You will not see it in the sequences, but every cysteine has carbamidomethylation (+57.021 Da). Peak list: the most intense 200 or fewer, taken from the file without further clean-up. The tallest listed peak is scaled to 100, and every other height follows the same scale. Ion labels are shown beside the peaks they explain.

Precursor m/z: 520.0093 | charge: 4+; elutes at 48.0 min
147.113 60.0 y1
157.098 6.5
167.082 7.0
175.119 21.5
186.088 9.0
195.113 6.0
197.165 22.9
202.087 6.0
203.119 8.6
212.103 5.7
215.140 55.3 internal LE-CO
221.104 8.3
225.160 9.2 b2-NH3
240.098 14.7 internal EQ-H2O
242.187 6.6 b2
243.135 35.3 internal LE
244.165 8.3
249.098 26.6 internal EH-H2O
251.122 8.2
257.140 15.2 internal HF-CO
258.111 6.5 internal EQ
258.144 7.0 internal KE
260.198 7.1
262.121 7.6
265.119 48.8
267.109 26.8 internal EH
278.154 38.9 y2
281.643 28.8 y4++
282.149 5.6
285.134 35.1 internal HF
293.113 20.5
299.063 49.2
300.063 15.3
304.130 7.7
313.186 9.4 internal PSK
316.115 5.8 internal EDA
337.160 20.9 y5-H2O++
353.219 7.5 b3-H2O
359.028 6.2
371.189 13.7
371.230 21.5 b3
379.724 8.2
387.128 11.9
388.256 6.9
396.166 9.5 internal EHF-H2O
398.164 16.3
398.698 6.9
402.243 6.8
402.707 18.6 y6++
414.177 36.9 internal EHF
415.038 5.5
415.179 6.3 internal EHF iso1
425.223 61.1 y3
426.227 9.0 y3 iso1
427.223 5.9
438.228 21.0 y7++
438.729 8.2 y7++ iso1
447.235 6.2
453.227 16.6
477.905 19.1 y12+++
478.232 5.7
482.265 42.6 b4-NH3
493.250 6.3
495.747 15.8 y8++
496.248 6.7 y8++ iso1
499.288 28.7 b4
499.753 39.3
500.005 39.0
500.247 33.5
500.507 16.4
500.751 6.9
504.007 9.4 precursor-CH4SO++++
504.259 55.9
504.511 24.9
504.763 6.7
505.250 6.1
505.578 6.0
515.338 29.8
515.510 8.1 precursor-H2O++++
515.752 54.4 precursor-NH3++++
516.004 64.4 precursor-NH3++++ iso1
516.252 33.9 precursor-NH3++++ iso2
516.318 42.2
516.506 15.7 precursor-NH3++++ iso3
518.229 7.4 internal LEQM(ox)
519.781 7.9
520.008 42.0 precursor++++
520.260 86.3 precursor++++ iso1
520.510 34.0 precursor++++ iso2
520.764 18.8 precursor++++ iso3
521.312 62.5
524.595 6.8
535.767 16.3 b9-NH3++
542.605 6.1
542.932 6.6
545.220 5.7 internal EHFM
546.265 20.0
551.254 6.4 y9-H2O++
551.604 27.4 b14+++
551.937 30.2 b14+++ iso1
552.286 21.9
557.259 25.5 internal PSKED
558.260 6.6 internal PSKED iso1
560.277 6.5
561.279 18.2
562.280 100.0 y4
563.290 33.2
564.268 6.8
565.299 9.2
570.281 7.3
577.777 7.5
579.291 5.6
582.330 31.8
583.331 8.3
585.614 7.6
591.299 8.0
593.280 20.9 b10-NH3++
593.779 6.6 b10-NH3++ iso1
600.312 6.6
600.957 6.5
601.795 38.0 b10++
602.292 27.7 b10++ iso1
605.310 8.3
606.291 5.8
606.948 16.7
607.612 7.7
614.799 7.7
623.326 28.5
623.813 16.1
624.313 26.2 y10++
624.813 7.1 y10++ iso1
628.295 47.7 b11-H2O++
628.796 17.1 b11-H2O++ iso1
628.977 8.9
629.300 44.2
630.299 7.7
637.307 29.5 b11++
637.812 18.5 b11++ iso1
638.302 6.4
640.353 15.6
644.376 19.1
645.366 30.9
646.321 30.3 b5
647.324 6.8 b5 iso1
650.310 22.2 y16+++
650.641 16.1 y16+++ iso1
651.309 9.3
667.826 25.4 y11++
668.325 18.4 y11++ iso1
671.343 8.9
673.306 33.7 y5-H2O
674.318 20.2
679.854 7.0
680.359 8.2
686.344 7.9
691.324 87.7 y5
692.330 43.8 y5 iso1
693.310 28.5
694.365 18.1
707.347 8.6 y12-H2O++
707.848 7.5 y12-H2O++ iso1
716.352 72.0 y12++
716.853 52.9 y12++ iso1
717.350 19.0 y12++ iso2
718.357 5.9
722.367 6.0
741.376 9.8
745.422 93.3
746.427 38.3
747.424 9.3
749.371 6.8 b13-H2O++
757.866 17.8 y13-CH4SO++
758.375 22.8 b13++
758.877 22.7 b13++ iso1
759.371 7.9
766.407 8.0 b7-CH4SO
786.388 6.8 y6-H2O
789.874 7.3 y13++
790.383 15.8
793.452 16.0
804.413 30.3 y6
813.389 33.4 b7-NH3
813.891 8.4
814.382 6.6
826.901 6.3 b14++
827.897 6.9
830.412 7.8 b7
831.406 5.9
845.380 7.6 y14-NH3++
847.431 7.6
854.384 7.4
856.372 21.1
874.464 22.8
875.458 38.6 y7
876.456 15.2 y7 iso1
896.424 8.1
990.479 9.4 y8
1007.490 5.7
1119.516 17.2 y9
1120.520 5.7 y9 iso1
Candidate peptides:
#1 KLEQM(ox)PSKEDAIEHFMK: 99%
Modified residues: oxidation on M5
Monoisotopic mass: 2076.0020 Da
Share of listed intensity explained: 58%
Backbone bonds with an ion: 16 of 16
Neutral mass: 2076.008 Da
Residues the ladder does not order: none

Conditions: The sample originates from Homo sapiens. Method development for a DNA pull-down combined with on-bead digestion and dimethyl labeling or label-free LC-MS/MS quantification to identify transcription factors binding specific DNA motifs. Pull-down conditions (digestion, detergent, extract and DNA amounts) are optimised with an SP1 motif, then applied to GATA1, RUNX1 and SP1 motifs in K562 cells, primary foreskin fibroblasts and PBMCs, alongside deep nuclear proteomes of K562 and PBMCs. Experimental condition: treatment: SP1 motif DNA; method: label-free. The fragments were produced by HCD.